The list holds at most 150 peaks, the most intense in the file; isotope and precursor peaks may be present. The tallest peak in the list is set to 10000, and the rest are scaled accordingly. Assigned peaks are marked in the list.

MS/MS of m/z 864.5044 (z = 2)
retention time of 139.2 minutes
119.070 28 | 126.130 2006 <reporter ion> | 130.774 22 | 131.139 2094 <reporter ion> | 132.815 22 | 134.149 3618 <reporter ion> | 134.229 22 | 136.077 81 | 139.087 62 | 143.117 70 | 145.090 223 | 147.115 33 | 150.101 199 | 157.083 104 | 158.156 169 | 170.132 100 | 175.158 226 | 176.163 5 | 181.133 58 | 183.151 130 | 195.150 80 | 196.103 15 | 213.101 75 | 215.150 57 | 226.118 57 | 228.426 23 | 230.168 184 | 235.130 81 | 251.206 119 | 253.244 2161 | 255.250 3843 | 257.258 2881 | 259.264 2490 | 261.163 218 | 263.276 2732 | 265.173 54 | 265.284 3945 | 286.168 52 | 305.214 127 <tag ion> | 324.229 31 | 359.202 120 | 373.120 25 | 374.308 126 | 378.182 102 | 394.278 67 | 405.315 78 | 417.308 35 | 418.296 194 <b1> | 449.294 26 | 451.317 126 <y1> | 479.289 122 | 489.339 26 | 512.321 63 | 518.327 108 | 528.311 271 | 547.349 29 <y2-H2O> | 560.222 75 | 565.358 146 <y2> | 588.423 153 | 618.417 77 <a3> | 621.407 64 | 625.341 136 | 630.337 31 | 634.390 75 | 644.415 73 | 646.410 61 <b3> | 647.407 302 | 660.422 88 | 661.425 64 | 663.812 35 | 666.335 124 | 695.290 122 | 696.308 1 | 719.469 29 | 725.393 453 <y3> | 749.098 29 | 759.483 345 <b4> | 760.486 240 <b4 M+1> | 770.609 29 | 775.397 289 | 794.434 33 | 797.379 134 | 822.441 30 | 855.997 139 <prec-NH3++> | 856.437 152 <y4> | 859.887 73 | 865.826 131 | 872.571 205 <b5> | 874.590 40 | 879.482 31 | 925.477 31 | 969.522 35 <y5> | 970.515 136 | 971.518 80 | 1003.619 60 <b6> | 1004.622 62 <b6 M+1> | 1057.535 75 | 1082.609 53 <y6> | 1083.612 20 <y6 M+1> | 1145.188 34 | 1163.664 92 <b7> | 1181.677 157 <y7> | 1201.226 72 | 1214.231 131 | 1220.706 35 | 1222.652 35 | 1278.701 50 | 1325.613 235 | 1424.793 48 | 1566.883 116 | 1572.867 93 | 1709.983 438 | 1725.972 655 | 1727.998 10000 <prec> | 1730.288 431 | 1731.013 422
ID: (+304.21)-LEVLLMC(+57.02)NK(+304.21)
P(correct): 0.90
Modified residues: a TMTpro tag on the N-terminus, carbamidomethylation on C7 and a TMTpro tag on K9; Elemental formula: C64[13C]14H136N14[15N]4O20S2; Calculated monoisotopic mass: 1726.9971 Da; Cleavages seen: 8 of 8; Peptide ends: one end was not made by the enzyme

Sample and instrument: Source organism: Cricetulus griseus. Experimental condition: run type: fraction series; strain: CHO-K1 GS; material: cells; extract: tryptic peptides, high pH reversed-phase fraction; fraction: fraction 4. The peptides result from digestion with trypsin. Acquisition was done on timsTOF Pro.